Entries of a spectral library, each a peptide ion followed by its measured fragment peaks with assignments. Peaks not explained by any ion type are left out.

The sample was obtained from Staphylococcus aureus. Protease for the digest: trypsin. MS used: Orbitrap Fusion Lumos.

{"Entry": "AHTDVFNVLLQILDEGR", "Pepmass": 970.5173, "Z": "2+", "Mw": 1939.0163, "peak_list": [[120.080,65,"imm(F)"],[181.108,100,"a2"],[209.103,589,"b2"],[229.118,61,"LD internal"],[232.140,88,"y2"],[310.151,132,"b3"],[361.183,306,"y3"],[407.167,60,"b4-H2O"],[425.178,224,"b4"],[476.211,80,"y4"],[496.252,112,"a5"],[506.235,63,"b5-H2O"],[524.247,181,"b5"],[589.295,97,"y5"],[671.317,69,"b6"],[702.377,102,"y6"],[785.361,115,"b7"],[830.436,163,"y7"],[884.427,152,"b8"],[943.519,314,"y8"],[997.512,74,"b9"],[1056.604,551,"y9"],[1155.671,275,"y10"],[1252.681,59,"y11-NH3"],[1269.714,589,"y11"],[1416.781,1000,"y12"],[1515.850,380,"y13"],[1630.873,596,"y14"],[1713.911,124,"y15-H2O"],[1731.922,984,"y15"],[1850.968,135,"y16-H2O"],[1868.986,60,"y16"]]}
Est. probability: 0.99

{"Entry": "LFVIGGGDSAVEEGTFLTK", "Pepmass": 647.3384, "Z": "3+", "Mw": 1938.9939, "peak_list": [[147.112,67,"y1"],[201.123,52,"VE-CO internal"],[229.118,60,"VE internal"],[233.165,324,"a2"],[248.160,166,"y2"],[261.160,510,"b2"],[287.098,74,"GGGD internal"],[360.228,294,"b3"],[361.241,156,"y3"],[508.314,128,"y4"],[609.363,75,"y5"],[666.382,530,"y6"],[759.398,62,"b8"],[777.414,104,"y7-H2O"],[795.425,513,"y7"],[828.427,86,"b9-H2O"],[846.436,104,"b9"],[899.465,68,"b10-H2O"],[906.459,258,"y8-H2O"],[917.476,103,"b10"],[924.467,1000,"y8"],[1023.536,349,"y9"],[1094.573,111,"y10"],[1181.600,45,"y11"],[1467.686,103,"y15"]]}
Est. probability: 0.99